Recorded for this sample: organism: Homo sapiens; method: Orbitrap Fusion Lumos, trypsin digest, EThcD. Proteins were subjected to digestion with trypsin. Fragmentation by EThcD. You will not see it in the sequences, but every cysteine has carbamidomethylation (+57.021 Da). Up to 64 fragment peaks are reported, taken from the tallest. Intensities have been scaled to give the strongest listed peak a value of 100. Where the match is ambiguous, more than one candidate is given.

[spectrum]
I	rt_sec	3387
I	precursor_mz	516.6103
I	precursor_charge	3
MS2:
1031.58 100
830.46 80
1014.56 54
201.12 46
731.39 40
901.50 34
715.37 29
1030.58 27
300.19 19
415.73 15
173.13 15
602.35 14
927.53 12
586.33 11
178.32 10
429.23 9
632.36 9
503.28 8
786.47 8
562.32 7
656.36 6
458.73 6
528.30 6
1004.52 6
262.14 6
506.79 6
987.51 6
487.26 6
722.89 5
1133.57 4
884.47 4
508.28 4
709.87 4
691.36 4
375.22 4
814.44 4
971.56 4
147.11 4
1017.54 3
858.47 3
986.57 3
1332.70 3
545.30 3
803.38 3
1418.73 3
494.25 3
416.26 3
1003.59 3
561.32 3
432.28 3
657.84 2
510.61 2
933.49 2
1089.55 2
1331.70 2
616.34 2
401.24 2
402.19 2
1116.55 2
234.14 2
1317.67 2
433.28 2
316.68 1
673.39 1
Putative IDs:
- SKVTEEEIAEVVSK (99%)
Mods: none
Formula: C66H114N16O26
Monoisotopic mass: 1546.8090 Da
Mass error: +0.0 ppm
Intensity explained: 15%
Residues whose order the peaks leave open: V3-T4
Labelled peaks:
y1	147.11
y2	234.14
y6^2	316.68
b7^2	402.19
z4	416.26
y8-NH3^2	429.23
y4	432.28
c4	433.28
b8^2	458.73
b9^2	494.25
precursor-H2O^3	510.61
z5	545.30
y5	561.32
c5	562.32
z6	616.34
y6	632.36
b12^2	657.84
c6	691.36
c13^2	709.87
z13^2	722.89
b7	803.38
z8	858.47
c8	933.49
c9	1004.52
b10	1116.55
c10	1133.57
z12+H	1317.67
c12	1331.70
y12	1332.70
c13	1418.73